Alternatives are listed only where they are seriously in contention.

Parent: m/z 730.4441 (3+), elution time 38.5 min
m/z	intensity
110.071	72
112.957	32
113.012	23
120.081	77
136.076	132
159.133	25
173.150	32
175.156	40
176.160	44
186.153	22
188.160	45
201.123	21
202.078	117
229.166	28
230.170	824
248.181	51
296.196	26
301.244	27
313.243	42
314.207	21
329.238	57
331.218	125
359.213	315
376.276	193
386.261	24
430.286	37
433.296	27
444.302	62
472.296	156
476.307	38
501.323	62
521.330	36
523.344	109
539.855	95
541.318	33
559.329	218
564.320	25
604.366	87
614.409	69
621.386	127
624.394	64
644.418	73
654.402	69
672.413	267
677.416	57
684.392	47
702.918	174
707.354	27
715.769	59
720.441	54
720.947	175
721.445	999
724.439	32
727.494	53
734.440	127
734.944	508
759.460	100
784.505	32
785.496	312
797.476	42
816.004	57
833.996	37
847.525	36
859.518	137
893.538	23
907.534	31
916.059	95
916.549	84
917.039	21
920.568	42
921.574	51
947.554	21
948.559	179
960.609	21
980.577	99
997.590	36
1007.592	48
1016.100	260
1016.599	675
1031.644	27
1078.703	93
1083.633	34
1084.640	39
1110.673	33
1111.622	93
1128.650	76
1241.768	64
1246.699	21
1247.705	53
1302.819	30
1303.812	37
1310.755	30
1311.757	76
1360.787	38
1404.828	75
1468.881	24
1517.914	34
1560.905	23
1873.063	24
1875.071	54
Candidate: [TMT6plex]-EISIIYYK[TMT6plex]PTFK[TMT6plex]
Assignment confidence: 99%
Other candidates: nothing close
Modified residues: a TMT 6/10/11-plex tag on the N-terminus, a TMT 6/10/11-plex tag on K8 and a TMT 6/10/11-plex tag on K12; Calculated mass: 2188.3116 Da; Error: -0.5 ppm; Intensity explained: 64%; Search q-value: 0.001; Neutral mass: 2188.310 Da; Stretches of unproven order: none
Fragment annotation: {"120.081": "imm. F", "136.076": "imm. Y", "201.123": "int(IS)", "230.170": "whole tag", "296.196": "int(ISI-H2O)", "314.207": "int(ISI)", "331.218": "a_1", "359.213": "b_1", "376.276": "y_1", "444.302": "a_2", "472.296": "b_2", "521.330": "int(YK[TMT6plex])", "523.344": "y_2", "539.855": "y_5++", "541.318": "b_3-H2O", "559.329": "b_3", "621.386": "y_6++", "624.394": "y_3", "644.418": "a_4", "654.402": "b_4-H2O", "672.413": "b_4", "684.392": "int(YYK[TMT6plex])", "702.918": "y_7++", "721.445": "y_4", "724.439": "precursor-H2O+++", "734.944": "b_8++", "759.460": "y_8++", "785.496": "b_5", "797.476": "int(IYYK[TMT6plex])", "816.004": "y_9++", "833.996": "b_10++", "859.518": "y_10++", "907.534": "b_11++", "916.059": "y_11++", "920.568": "a_6", "948.559": "b_6", "1078.703": "y_5", "1083.633": "a_7", "1084.640": "a_7 iso1", "1111.622": "b_7", "1241.768": "y_6", "1404.828": "y_7", "1468.881": "b_8", "1517.914": "y_8"}

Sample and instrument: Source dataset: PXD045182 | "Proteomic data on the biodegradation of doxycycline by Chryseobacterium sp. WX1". The specimen is from Chryseobacterium sp. P567. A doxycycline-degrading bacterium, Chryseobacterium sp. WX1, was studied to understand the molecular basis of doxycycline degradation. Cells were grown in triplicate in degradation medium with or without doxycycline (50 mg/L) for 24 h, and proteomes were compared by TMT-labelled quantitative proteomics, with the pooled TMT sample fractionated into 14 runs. Cells lysed in 8 M urea/1% SDS with sonication, BCA quantified, reduced, alkylated, digested; peptides TMT-labelled, pooled, fractionated by high-pH C18 UPLC; fractions analysed on Orbitrap Exploris 480. Sample details: strain: WX1; material: cells; time: 24 h; medium: doxycycline degradation medium. The enzyme used for digestion was trypsin. The measurements used Orbitrap Exploris 480 as the mass spectrometer and HCD for fragmentation.